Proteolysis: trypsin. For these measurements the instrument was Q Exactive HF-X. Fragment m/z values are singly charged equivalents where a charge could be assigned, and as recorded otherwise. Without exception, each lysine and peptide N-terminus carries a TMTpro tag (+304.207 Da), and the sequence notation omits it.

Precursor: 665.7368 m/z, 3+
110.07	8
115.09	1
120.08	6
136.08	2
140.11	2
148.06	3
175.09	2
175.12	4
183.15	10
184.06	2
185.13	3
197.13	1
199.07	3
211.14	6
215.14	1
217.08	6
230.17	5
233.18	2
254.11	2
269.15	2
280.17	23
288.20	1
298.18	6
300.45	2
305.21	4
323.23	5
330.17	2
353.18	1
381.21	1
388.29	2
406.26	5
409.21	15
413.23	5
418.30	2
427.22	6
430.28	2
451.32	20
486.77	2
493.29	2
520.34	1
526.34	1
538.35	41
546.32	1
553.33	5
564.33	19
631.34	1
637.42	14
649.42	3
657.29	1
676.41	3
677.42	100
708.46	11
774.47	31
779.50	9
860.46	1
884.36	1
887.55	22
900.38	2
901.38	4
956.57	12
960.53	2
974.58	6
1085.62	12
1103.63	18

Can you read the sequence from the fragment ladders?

The neutral mass is 1994.189 Da for the 3+ precursor at m/z 665.7368.

Start at 19.018 (water plus a proton) and follow the y series from the C-terminus:
y1 451.32: +432.30 = K(+304.21)
y2 538.35: +87.03 = S
y3 637.42: +99.07 = V
y4 708.46: +71.04 = A
y5 779.50: +71.04 = A
The whole peptide (MH+) lies 1215.70 above the last y ion, matching an unread stretch

Start at 1.007 (a proton) and follow the b series from the N-terminus:
b1 406.26: +405.25 = T with the terminal +304.21
b2 493.29: +87.03 = S
b3 564.33: +71.04 = A
b4 677.42: +113.09 = L/I
b5 774.47: +97.05 = P
b6 887.55: +113.08 = L/I
b7 974.58: +87.03 = S
b8 1103.63: +129.05 = E

Across the two ladders, b 1103.63 to the complement of y 779.50: 113.07 = L/I

TSALPISEIAAVSK, calculated mass 1994.191 Da, is the peptide that was matched. The masses do not tell L from I, so that choice is not read from the ladders.

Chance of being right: 99%
Assigned peaks: 451.32: y1, 538.35: y2, 637.42: y3, 708.46: y4, 779.50: y5, 406.26: b1, 493.29: b2, 564.33: b3, 677.42: b4, 774.47: b5, 887.55: b6, 974.58: b7, 1103.63: b8, 520.34: y2-H2O, 546.32: b3-H2O, 956.57: b7-H2O, 1085.62: b8-H2O, 649.42: a4, 183.15: int LP-CO, 185.13: int AL, 199.07: int SE-H2O, 211.14: int LP, 217.08: int SE, 280.17: int PIS-H2O, 298.18: int PIS, 330.17: int ISE, 427.22: int PISE, 305.21: intact tag